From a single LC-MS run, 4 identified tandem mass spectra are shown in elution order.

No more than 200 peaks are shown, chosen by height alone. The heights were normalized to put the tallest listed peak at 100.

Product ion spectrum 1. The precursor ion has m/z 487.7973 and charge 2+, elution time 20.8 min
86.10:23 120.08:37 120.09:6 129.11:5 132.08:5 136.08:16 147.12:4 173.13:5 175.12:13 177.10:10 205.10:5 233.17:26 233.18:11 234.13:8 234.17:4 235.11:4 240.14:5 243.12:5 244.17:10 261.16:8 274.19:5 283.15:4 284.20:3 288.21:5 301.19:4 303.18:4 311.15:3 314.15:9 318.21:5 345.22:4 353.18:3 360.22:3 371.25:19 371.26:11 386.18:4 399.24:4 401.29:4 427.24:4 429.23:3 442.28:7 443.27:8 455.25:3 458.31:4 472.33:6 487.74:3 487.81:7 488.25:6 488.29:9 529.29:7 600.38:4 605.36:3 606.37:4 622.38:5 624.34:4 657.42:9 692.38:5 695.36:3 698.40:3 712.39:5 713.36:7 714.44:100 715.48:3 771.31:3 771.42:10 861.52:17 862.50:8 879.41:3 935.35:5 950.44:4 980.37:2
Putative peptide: LFGGQAILR (confident)
Elemental formula: C45H75N13O11; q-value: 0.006
Ion assignments:
* 175.12 = y1
* 288.21 = y2
* 401.29 = y3
* 472.33 = y4
* 600.38 = y5
* 657.42 = y6
* 714.44 = y7
* 861.52 = y8
* 261.16 = b2
* 233.17 = a2
* 487.81 = parent²⁺
* 177.10 = FG-CO internal
* 205.10 = FG internal
* 243.12 = GGQ internal
* 314.15 = GGQA internal
* 86.10 = L/I immonium
* 120.08 = F immonium
* 234.17 = a2 iso1

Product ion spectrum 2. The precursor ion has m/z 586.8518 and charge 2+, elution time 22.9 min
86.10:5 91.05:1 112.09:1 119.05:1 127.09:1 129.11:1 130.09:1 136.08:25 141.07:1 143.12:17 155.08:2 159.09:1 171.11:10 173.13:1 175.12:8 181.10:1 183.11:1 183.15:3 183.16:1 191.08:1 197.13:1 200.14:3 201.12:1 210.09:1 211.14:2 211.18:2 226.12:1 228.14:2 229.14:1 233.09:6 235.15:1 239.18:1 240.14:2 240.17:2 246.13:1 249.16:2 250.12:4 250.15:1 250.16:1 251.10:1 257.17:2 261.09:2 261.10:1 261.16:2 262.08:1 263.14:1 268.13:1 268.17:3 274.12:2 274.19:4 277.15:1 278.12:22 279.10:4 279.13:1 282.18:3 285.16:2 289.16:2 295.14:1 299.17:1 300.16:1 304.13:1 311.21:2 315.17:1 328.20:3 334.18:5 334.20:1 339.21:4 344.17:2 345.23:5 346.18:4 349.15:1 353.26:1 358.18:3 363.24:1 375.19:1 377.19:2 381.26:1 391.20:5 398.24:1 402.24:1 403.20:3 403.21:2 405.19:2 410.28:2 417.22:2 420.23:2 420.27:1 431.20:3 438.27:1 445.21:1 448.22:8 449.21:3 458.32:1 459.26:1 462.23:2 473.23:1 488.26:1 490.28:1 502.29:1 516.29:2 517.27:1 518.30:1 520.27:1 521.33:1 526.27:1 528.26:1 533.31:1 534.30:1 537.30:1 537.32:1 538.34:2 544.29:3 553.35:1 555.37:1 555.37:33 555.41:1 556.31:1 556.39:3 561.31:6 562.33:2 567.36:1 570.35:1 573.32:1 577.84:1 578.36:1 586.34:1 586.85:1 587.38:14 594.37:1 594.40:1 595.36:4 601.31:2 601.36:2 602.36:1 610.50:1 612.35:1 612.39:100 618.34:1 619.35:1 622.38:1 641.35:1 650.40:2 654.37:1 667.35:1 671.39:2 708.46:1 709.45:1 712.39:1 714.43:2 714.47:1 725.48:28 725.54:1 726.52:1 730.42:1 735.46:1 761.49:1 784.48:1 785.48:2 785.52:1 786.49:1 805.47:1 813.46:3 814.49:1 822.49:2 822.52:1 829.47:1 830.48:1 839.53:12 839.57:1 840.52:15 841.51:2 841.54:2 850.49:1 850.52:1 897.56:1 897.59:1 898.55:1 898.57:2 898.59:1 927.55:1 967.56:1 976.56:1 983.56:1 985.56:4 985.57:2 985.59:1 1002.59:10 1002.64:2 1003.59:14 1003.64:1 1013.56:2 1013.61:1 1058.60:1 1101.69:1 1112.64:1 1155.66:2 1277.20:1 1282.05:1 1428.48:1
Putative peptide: AVYNIGPIAVR (confident)
Elemental formula: C54H89N15O14; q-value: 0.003
Ion assignments:
* 175.12 = y1
* 274.19 = y2
* 345.23 = y3
* 458.32 = y4
* 555.37 = y5
* 612.39 = y6
* 725.48 = y7
* 363.24 = y7²⁺
* 839.53 = y8
* 420.27 = y8²⁺
* 1002.59 = y9
* 171.11 = b2
* 334.18 = b3
* 448.22 = b4
* 561.31 = b5
* 618.34 = b6
* 257.17 = y2-NH3
* 328.20 = y3-NH3
* 538.34 = y5-NH3
* 595.36 = y6-NH3
* 822.49 = y8-NH3
* 985.56 = y9-NH3
* 431.20 = b4-NH3
* 544.29 = b5-NH3
* 601.31 = b6-NH3
* 143.12 = a2
* 420.23 = a4
* 533.31 = a5
* 577.84 = parent-H2O²⁺
* 586.85 = parent²⁺
* 127.09 = GP-CO internal
* 155.08 = GP internal
* 183.15 = PI-CO internal
* 200.14 = NI-CO internal
* 211.14 = PI internal
* 228.14 = NI internal
* 235.15 = VY-CO internal
* 250.12 = YN-CO internal
* 263.14 = VY internal
* 268.17 = IGP internal
* 278.12 = YN internal
* 282.18 = PIA internal
* 285.16 = NIG internal
* 339.21 = GPIA internal
* 377.19 = VYN internal
* 381.26 = IGPI internal
* 391.20 = YNI internal
* 490.28 = VYNI internal
* 86.10 = L/I immonium
* 112.09 = R-NH3 immonium
* 136.08 = Y immonium
* 619.35 = b6 iso1

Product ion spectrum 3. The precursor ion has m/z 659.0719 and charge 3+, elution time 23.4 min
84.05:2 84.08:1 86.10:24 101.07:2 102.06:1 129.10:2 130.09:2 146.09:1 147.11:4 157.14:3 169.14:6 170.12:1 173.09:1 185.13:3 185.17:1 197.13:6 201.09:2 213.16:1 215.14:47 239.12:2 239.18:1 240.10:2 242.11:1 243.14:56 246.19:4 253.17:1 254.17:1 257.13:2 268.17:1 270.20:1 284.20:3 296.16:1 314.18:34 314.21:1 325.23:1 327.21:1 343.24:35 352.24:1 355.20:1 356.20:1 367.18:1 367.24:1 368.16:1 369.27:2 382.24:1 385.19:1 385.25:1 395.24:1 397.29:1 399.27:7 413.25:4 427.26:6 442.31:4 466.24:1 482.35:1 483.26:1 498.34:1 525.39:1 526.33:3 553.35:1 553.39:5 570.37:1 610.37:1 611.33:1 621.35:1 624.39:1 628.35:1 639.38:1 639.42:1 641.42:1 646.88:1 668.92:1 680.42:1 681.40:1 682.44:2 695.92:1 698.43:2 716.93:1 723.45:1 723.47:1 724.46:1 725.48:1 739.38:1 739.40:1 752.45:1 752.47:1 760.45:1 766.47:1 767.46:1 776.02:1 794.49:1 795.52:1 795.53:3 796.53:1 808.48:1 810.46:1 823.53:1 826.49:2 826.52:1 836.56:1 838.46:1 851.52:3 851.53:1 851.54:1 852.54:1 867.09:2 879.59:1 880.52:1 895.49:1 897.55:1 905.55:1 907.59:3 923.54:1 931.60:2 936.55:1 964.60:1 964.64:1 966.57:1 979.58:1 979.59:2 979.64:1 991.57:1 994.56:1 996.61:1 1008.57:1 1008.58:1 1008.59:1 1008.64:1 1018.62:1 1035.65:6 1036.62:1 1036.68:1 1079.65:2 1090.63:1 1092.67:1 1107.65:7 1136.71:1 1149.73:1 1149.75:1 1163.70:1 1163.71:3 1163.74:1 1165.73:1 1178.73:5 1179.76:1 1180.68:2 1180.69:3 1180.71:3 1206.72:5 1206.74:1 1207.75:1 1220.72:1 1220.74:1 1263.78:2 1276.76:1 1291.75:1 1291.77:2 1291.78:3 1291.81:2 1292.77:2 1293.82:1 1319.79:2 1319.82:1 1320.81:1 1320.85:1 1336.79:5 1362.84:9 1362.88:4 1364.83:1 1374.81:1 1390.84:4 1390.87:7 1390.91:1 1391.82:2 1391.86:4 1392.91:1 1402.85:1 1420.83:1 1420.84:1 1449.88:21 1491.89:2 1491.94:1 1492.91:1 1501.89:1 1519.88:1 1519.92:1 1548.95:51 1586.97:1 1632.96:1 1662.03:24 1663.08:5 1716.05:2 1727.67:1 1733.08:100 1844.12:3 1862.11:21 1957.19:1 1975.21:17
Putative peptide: IEAIVLRPSGLQQQVPVK (confident)
Elemental formula: C89H155N25O25; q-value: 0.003
Ion assignments:
* 147.11 = y1
* 246.19 = y2
* 343.24 = y3
* 442.31 = y4
* 570.37 = y5
* 698.43 = y6
* 826.49 = y7
* 996.61 = y9
* 1180.68 = y11
* 1336.79 = y12
* 1449.88 = y13
* 1548.95 = y14
* 1662.03 = y15
* 1733.08 = y16
* 1862.11 = y17
* 243.14 = b2
* 314.18 = b3
* 427.26 = b4
* 526.33 = b5
* 639.42 = b6
* 795.53 = b7
* 1036.62 = b10
* 1149.73 = b11
* 767.46 = b14²⁺
* 1632.96 = b15
* 129.10 = y1-H2O
* 130.09 = y1-NH3
* 325.23 = y3-H2O
* 681.40 = y6-NH3
* 979.58 = y9-NH3
* 716.93 = y13-NH3²⁺
* 766.47 = y14-NH3²⁺
* 1716.05 = y16-NH3
* 1844.12 = y17-H2O
* 296.16 = b3-H2O
* 1018.62 = b10-H2O
* 808.48 = b15-NH3²⁺
* 215.14 = a2
* 399.27 = a4
* 498.34 = a5
* 1008.64 = a10
* 1975.21 = parent
* 157.14 = AI-CO internal
* 169.14 = VP-CO internal
* 173.09 = EA-CO internal
* 185.13 = AI internal
* 185.17 = IV-CO internal
* 197.13 = VP internal
* 201.09 = EA internal
* 213.16 = IV internal
* 242.11 = PSG internal
* 257.13 = QQ internal
* 270.20 = LR internal
* 284.20 = AIV internal
* 355.20 = PSGL internal
* 356.20 = QQV internal
* 369.27 = VLR internal
* 385.19 = QQQ internal
* 397.29 = AIVL internal
* 413.25 = EAIV internal
* 482.35 = IVLR internal
* 483.26 = PSGLQ internal
* 611.33 = PSGLQQ internal
* 84.05 = E-H2O immonium
* 84.08 = K-NH3 immonium
* 86.10 = L/I immonium
* 101.07 = Q immonium
* 102.06 = E immonium
* 796.53 = b7 iso1

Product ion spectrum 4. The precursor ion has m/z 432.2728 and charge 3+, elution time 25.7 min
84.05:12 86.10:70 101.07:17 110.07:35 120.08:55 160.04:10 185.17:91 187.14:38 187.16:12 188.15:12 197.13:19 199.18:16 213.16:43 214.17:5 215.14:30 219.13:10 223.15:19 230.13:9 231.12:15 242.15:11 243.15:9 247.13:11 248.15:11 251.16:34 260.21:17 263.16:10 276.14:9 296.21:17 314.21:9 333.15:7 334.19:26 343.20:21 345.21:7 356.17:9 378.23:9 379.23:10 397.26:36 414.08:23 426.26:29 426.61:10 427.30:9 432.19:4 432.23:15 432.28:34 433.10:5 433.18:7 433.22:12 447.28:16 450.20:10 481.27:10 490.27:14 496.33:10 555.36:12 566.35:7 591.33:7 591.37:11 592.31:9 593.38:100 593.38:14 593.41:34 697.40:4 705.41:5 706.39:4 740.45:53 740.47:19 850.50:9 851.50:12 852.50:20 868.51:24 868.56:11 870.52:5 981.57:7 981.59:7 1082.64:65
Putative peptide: LVTLQFPVHLK (confident)
Elemental formula: C63H103N15O14; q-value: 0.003
Ion assignments:
* 260.21 = y2
* 397.26 = y3
* 496.33 = y4
* 593.38 = y5
* 740.45 = y6
* 868.51 = y7
* 981.59 = y8
* 1082.64 = y9
* 591.37 = y10²⁺
* 213.16 = b2
* 314.21 = b3
* 427.30 = b4
* 555.36 = b5
* 851.50 = y7-NH3
* 296.21 = b3-H2O
* 185.17 = a2
* 426.26 = parent-H2O³⁺
* 426.61 = parent-NH3³⁺
* 432.28 = parent³⁺
* 187.14 = TL-CO internal
* 197.13 = PV internal
* 215.14 = TL internal
* 223.15 = HL-CO internal
* 242.15 = LQ internal
* 248.15 = QF-CO internal
* 251.16 = HL internal
* 276.14 = QF internal
* 334.19 = PVH internal
* 343.20 = TLQ internal
* 447.28 = PVHL internal
* 481.27 = FPVH internal
* 490.27 = TLQF internal
* 84.05 = Q-NH3 immonium
* 86.10 = L/I immonium
* 101.07 = Q immonium
* 110.07 = H immonium
* 120.08 = F immonium
* 188.15 = TL-CO internal iso1
* 214.17 = b2 iso1

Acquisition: Source organism: Schistosoma haematobium. Adult/egg ES from 72 h serum-free Basch culture, tegument by freeze/thaw/vortex, SEA by urea/SDS lysis; OFFGEL fractionation (24 fractions) or in-solution trypsin digest; C18 nanoLC, TripleTOF 5600 DDA (IDA, top 20). The sample: run type: fraction series; strain: Egyptian strain; extract: OFFGEL fraction, trypsin digest; fraction: 23. Enzyme: trypsin. Source instrument: TripleTOF 5600.